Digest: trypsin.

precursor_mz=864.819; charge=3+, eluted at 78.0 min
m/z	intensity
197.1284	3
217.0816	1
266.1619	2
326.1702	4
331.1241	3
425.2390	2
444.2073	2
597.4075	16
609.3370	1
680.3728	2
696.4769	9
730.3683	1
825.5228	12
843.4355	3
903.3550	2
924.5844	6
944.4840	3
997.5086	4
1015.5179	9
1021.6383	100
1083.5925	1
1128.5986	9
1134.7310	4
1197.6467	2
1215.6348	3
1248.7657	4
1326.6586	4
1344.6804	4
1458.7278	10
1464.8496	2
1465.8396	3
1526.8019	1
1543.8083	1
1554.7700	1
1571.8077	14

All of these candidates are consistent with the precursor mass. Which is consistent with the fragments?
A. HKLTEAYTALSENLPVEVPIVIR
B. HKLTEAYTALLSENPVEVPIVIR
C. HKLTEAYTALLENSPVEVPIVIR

It is A, HKLTEAYTALSENLPVEVPIVIR. How many b and y ions does each candidate match? 19 for A, 14 for B and 14 for C.

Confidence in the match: 0.99
Annotation:
* 597.41 = y5
* 696.48 = y6
* 825.52 = y7
* 924.58 = y8
* 1021.64 = y9
* 1134.73 = y10
* 1248.77 = y11
* 1464.85 = y13
* 266.16 = b2
* 609.34 = b5
* 680.37 = b6
* 843.44 = b7
* 944.48 = b8
* 1015.52 = b9
* 1128.60 = b10
* 1215.63 = b11
* 1344.68 = b12
* 1458.73 = b13
* 1571.81 = b14
* 997.51 = b9-H2O
* 1326.66 = b12-H2O
* 1554.77 = b14-NH3
* 1543.81 = a14
* 197.13 = PV internal
* 217.08 = SE internal
* 326.17 = PVE internal
* 331.12 = SEN internal
* 425.24 = PVEV internal
* 444.21 = LSEN internal